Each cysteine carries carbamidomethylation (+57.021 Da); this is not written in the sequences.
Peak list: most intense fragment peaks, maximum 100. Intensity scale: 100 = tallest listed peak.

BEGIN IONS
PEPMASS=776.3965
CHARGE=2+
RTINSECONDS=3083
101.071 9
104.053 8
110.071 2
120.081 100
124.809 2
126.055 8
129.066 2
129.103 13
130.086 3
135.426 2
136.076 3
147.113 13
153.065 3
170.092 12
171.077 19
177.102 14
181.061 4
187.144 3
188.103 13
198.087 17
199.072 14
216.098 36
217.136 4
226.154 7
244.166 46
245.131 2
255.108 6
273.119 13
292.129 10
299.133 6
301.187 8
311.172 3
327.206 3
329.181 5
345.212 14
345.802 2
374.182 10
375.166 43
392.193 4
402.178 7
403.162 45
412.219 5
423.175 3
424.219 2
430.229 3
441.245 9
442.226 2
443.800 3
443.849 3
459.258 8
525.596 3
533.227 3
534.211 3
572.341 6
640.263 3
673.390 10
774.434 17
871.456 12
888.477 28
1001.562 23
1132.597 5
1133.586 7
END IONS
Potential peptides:
1) QSGFMLNTTLNTPK (99%)
Mods: none
Formula: C67H110N18O22S
Calculated monoisotopic mass: 1550.7763 Da
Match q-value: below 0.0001
Order taken from the database: Q1-S2
Fragment assignments:
| m/z | ion |
|---|---|
| 120.081 | F immonium |
| 244.166 | y2 |
| 403.162 | b4-17 |
| 216.098 | b2 |
| 888.477 | y8 |
| 1001.562 | y9 |
| 774.434 | y7 |
| 198.087 | b2-18 |
| 199.072 | b2-17 |
| 345.212 | y3 |
| 147.113 | y1 |
| 188.103 | a2 |
| 129.103 | y1-18 |
| 273.119 | b3 |
| 871.456 | y8-17 |
| 292.129 | int SGF |
| 673.390 | y6 |
| 441.245 | y4-18 |
| 101.071 | a1 |
| 104.053 | M immonium |
| 459.258 | y4 |
| 226.154 | y2-18 |
| 402.178 | b4-18 |
| 255.108 | b3-18 |
| 572.341 | y5 |
| 329.181 | int LNT |
| 1132.597 | y10 |
| 217.136 | int ML-28 |
| 311.172 | int LNT-18 |
| 430.229 | int LNTT |
| 130.086 | y1-17 |
| 327.206 | y3-18 |
| 442.226 | y4-17 |
| 245.131 | int ML |

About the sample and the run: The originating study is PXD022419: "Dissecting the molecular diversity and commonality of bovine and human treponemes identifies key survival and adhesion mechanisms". Experimental condition: material: cell pellet. The peptides come from proteins digested with trypsin. Acquisition instrument: Q Exactive.